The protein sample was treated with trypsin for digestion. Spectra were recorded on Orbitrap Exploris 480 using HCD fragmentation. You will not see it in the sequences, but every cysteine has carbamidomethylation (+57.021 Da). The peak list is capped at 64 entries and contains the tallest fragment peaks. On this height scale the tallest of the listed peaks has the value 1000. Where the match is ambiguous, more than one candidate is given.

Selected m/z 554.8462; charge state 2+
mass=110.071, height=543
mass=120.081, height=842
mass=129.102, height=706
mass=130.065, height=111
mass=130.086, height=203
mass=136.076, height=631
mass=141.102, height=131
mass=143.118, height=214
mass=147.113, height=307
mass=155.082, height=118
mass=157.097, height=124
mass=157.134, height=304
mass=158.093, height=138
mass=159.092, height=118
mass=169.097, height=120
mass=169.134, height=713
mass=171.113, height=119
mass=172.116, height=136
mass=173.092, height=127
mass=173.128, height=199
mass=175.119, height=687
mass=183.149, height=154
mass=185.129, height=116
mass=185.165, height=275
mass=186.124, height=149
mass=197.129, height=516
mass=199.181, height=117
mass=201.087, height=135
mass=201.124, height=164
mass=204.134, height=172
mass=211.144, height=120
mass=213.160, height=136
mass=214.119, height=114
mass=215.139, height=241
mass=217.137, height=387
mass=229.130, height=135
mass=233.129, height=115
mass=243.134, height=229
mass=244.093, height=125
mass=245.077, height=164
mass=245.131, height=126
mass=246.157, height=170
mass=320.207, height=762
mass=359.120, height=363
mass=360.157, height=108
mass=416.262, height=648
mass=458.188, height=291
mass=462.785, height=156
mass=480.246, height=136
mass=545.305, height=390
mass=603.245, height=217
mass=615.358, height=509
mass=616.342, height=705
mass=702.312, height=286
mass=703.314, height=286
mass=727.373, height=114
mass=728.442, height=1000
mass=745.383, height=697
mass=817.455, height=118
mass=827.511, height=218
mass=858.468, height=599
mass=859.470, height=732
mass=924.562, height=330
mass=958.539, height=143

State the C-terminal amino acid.
Arginine (R)

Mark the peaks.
{"a2": 157.13, "y1-NH3": 158.09, "y1": 175.12, "b2": 185.13, "y9^2": 462.79, "y6": 615.36, "y7": 728.44, "y8": 827.51, "y9": 924.56}

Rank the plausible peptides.
AIPVLGVNLGR (0.99)

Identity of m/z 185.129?
mz=185.129; ion=b2; description=the first 2 residues (AI), charge 1+